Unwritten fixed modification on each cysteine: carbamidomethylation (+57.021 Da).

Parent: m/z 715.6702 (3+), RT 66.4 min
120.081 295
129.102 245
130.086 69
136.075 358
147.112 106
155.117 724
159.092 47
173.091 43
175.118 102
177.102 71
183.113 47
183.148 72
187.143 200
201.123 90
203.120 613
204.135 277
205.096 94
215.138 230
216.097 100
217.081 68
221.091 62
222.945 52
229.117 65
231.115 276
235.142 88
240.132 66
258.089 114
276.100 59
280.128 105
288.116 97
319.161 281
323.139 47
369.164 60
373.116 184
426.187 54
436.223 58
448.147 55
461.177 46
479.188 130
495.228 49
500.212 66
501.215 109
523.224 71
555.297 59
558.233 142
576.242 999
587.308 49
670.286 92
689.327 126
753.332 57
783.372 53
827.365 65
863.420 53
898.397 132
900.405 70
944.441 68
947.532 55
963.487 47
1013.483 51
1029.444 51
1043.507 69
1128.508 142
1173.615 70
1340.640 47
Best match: VMAEANHFIDLSQIPCN(deam)GK, 0.99
Mods: deamidation on N17 | Elemental formula: C92H145N25O30S2 | Precursor error: -6.7 ppm | Intensity explained: 51% | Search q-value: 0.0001 | Species: Mus musculus | Precursor neutral mass: 2143.989 Da | Residues whose order the peaks leave open: V1-M2, A3-H7, L11-Q13
Fragment matches: immonium F at 120.081, y1-H2O at 129.102, y1-NH3 at 130.086, y1 at 147.112, int LS-H2O at 183.113, int LS at 201.123, a2 at 203.120, y2 at 204.135, int SQ at 216.097, int ID at 229.117, b2 at 231.115, int PC at 258.089, y3 at 319.161, int PCN(deam) at 373.116, y4-H2O at 461.177, y4 at 479.188, y5 at 576.242, y6 at 689.327, b7 at 753.332, b8 at 900.405, b9 at 1013.483, b10 at 1128.508

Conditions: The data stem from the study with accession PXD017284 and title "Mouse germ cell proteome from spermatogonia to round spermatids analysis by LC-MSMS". Species sampled: Mus musculus. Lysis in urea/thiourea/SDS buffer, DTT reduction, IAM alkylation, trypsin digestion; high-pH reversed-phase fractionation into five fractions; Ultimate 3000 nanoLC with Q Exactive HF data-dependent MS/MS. Proteolysis: trypsin. Instrument: Q Exactive HF, HCD.